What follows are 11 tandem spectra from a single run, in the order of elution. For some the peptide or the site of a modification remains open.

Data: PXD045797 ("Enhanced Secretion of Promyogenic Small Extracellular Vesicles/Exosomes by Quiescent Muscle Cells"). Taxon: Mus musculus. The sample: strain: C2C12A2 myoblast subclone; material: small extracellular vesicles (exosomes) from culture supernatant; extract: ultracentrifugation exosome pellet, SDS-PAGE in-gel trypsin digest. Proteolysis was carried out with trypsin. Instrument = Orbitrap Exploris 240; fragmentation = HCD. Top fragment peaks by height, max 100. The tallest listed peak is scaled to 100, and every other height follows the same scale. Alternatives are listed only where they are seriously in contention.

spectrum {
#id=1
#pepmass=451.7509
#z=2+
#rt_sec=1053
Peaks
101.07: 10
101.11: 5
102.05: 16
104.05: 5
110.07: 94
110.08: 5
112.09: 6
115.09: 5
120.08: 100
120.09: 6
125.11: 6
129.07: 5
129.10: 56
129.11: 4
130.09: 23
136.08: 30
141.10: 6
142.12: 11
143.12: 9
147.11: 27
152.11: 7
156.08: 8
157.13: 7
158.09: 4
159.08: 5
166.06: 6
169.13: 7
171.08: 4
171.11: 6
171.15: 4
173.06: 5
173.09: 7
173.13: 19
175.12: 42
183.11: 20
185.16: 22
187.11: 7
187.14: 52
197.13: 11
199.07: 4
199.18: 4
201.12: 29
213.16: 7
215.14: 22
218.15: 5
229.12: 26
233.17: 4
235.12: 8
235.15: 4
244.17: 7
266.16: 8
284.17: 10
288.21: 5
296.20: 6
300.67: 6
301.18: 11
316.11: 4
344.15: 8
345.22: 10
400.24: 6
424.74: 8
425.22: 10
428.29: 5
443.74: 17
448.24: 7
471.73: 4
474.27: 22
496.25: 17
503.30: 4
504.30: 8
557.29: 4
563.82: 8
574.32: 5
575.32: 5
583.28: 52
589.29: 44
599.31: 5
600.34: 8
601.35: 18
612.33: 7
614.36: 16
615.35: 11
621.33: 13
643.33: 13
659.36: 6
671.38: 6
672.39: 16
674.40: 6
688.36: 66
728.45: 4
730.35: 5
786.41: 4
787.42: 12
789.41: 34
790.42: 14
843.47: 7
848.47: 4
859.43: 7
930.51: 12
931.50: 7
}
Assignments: y1 +R at 175.12; y3 +AV at 345.22; y4 +E at 474.27; y5 +D at 589.29; y6 +V at 688.36; y7 +T at 789.41; b2 +LT at 215.14; y1-NH3 at 158.09; b2-H2O at 197.13; b3-H2O at 296.20; a2 at 187.14; int. DEA at 316.11; int. VDE at 344.15; E immonium at 102.05; R-NH3 immonium at 112.09; R immonium at 129.11
Candidate sequences:
- LTVDEAVR (confidence 0.95)
Explained intensity: 25%; Measured neutral mass: 901.487 Da

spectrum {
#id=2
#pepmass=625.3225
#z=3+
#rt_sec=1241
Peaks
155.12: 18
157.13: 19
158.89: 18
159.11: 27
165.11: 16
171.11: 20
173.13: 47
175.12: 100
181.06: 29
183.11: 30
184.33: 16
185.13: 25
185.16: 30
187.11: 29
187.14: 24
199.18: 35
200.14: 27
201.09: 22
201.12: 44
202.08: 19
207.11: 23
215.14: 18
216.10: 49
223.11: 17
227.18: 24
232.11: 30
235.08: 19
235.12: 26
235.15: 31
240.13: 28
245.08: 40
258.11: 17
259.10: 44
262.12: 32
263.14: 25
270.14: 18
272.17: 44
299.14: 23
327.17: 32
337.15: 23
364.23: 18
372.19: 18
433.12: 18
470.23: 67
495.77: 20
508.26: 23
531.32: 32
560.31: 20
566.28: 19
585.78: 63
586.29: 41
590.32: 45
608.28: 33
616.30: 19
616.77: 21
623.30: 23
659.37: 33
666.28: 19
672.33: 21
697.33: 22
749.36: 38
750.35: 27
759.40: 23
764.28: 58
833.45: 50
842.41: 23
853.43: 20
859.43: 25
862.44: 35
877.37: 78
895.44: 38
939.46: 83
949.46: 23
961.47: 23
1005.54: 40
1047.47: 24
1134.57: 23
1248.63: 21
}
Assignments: no assignments
Candidate sequences: unidentified
Measured neutral mass: 1872.946 Da

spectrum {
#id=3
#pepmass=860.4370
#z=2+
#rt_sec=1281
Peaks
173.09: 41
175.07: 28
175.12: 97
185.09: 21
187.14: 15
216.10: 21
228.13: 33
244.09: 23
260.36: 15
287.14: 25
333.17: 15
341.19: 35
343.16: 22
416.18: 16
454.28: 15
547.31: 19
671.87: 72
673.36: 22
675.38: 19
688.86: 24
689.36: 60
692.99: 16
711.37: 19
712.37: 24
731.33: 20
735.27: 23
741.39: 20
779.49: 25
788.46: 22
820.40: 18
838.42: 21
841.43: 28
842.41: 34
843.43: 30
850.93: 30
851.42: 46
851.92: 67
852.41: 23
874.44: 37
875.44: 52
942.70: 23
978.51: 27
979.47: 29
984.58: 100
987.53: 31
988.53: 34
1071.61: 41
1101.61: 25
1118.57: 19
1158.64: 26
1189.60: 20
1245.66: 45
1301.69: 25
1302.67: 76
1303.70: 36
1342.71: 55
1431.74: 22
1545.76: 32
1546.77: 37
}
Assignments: no assignments
Candidate sequences: no confident match
Measured neutral mass: 1718.859 Da
Part of the spectrum fits: TANEGGSLLYEQLGHK/2 at m/z 858.93, with b2 at 173.09; b3 at 287.14; y3 at 341.19; b4 at 416.18; y4 at 454.28; y7 at 874.44; y8 at 987.53; y12 at 1301.69

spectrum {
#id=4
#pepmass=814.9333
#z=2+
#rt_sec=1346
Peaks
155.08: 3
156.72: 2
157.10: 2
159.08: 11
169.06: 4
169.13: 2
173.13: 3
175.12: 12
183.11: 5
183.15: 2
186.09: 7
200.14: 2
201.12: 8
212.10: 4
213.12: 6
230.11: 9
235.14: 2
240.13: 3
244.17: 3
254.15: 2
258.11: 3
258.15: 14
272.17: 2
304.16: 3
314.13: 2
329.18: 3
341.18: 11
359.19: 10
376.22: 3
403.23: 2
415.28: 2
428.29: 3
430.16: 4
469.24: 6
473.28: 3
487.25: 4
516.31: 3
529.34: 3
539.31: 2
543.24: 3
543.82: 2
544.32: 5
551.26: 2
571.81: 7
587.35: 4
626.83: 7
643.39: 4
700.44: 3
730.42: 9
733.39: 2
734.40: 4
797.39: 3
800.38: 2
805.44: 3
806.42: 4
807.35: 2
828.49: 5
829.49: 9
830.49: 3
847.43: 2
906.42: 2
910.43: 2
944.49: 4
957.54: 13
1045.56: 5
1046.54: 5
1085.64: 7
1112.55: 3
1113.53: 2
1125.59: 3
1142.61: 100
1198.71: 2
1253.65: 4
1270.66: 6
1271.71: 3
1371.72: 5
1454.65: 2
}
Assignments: y1 +R at 175.12; y2 +E at 304.16; y3 +V at 403.23; y4 +I at 516.31; y5 +A at 587.35; y6 +L at 700.44; y7 +Q at 828.49; y8 +E at 957.54; y9 +K at 1085.64; y10 +L at 1198.71; b2 +GQ at 186.09; b4 +ED at 430.16; b5 +L at 543.24; b7 +KE at 800.38; b10 +QLA at 1112.55; b2-NH3 at 169.06; b8-H2O at 910.43; parent-H2O++ at 805.44; y7 iso1 at 829.49
Candidate sequences:
- GQEDLKEQLAIVER via the M+1 peak (confidence 0.90)
Explained intensity: 22%; Measured neutral mass: 1627.852 Da (M+1 peak)

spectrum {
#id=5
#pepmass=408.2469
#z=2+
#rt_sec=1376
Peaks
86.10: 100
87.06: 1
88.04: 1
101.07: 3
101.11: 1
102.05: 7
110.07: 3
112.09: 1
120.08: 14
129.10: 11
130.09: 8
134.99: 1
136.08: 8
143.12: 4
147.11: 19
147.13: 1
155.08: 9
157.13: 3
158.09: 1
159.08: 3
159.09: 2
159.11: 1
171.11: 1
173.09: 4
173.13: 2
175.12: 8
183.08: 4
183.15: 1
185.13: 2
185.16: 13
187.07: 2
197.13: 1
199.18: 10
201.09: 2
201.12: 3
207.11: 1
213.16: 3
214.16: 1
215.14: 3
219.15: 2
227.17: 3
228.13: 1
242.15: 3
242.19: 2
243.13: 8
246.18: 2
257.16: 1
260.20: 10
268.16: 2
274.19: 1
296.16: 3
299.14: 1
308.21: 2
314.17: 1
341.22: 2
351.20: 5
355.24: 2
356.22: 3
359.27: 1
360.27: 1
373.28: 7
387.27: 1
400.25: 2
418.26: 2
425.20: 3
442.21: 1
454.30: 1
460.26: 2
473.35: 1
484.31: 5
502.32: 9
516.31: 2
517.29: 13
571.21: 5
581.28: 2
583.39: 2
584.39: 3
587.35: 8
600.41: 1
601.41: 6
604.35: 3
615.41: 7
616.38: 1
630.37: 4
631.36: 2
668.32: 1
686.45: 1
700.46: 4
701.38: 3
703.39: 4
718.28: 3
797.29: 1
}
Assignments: y1 +K at 147.11; y2 +L at 260.20; y3 +L at 373.28; y4 +E at 502.32; y5 +L at 615.41; y5++ at 308.21; y6 +A at 686.45; b2 +EA at 201.09; b3 +L at 314.17; y1-H2O at 129.10; y1-NH3 at 130.09; y2-H2O at 242.19; y4-H2O at 484.31; b2-H2O at 183.08; b3-H2O at 296.16; b4-H2O at 425.20; a1 at 102.05; a2 at 173.09; int. AL-CO at 157.13; int. AL at 185.13; int. LL-CO at 199.18; int. LE-CO at 215.14; int. LL at 227.17; int. LE at 243.13; int. LEL at 356.22; L/I immonium at 86.10; K immonium at 101.11
Candidate sequences:
- EALELLK (confidence 0.70)
- EALELIK (confidence 0.20)
The I/L forms fit the peaks equally well.
Measured neutral mass: 814.479 Da

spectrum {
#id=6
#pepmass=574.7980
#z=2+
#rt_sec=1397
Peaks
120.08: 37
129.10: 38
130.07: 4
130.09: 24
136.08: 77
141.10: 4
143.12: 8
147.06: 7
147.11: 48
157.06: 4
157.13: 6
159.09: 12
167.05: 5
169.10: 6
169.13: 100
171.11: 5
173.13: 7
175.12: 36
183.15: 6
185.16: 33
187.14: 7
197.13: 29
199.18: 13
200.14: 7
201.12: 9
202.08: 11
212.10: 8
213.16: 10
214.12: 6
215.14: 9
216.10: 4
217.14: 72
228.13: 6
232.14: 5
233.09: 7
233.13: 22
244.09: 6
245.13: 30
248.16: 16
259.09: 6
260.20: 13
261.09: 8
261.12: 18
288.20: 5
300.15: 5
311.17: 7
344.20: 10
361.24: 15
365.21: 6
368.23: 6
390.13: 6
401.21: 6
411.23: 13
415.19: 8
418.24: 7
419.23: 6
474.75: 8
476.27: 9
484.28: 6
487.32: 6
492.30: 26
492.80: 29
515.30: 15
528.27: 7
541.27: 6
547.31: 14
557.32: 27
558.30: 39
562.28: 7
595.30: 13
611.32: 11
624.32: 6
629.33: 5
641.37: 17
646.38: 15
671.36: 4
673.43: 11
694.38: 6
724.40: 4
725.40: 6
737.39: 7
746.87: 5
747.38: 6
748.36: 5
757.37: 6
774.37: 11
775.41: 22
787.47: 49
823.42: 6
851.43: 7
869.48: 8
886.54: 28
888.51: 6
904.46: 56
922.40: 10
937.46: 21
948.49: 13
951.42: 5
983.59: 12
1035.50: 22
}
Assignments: no assignments
Candidate sequences: unknown
Measured neutral mass: 1147.581 Da

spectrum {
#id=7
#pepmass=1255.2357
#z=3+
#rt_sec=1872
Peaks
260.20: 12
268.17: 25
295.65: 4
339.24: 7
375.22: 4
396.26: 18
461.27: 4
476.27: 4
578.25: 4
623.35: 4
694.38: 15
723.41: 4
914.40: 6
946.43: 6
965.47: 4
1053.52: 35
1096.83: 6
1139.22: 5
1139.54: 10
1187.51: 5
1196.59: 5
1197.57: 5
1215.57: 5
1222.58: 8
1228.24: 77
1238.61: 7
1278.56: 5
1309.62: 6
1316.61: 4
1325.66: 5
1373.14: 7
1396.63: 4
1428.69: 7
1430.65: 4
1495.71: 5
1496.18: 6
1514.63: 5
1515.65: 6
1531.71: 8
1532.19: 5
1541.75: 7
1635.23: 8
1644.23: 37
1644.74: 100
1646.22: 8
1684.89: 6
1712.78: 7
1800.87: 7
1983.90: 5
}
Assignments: no assignments
Candidate sequences: unknown
Measured neutral mass: 3762.685 Da

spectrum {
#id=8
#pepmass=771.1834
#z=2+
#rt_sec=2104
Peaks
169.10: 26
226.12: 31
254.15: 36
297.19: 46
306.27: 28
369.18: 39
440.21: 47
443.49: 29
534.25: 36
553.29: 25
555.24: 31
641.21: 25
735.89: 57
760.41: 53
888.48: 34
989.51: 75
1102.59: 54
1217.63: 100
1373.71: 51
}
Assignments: no assignments
Candidate sequences: unassigned
Measured neutral mass: 1540.352 Da

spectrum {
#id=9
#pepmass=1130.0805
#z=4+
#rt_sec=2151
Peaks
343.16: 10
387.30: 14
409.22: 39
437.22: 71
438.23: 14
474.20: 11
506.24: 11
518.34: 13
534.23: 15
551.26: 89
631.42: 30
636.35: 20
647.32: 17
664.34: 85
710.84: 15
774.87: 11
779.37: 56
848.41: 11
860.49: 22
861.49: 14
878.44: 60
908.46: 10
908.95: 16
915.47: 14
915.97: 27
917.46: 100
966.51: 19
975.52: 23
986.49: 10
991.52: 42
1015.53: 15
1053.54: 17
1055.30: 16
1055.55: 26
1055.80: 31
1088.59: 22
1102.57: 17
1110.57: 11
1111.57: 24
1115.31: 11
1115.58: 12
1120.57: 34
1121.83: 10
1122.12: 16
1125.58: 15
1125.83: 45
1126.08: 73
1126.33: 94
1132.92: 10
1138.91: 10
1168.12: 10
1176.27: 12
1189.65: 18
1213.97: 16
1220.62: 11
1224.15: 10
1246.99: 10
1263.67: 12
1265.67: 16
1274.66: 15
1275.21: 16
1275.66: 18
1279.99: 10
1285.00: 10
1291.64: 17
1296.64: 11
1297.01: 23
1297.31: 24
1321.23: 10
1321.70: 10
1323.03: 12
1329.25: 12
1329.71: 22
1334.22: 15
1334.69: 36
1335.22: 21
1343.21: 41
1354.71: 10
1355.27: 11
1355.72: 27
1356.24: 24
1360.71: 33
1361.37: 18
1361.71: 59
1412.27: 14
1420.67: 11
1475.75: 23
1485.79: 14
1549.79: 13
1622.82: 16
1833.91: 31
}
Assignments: no assignments
Candidate sequences: no peptide assigned
Measured neutral mass: 4516.293 Da

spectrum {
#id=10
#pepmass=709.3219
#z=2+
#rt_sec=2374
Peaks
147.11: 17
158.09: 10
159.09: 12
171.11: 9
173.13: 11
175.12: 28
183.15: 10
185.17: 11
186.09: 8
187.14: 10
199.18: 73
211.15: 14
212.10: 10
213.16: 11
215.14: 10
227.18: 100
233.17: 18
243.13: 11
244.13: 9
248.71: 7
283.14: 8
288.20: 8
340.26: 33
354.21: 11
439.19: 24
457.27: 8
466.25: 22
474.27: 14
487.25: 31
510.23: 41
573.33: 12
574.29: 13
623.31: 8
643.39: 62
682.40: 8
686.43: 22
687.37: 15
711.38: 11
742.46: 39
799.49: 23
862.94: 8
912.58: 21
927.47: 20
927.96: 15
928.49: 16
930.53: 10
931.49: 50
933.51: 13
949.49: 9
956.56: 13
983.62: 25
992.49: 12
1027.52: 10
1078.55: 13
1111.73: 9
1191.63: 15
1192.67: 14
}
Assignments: no assignments
Candidate sequences: unidentified
Measured neutral mass: 1416.629 Da

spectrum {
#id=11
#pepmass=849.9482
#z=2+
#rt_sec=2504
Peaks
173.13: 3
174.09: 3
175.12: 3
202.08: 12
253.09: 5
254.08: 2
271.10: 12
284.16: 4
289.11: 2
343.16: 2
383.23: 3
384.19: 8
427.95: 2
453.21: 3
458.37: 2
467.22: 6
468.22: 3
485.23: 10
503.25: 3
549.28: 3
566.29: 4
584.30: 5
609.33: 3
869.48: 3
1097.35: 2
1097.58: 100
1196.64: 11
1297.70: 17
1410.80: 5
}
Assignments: y1 +R at 175.12; y5 at 609.33; y7 +FL at 869.48; y9 +PM at 1097.58; y10 +V at 1196.64; y11 +T at 1297.70; y12 +L at 1410.80; b2 +NS at 202.08; b3 +S at 289.11; b5 +LT at 503.25; b3-H2O at 271.10; b4-H2O at 384.19; b5-H2O at 485.23; b6-H2O at 584.30; a2 at 174.09
Candidate sequences:
- NSSLTVPMFLSLFSR (confidence 0.99)
Explained intensity: 82%; Measured neutral mass: 1697.882 Da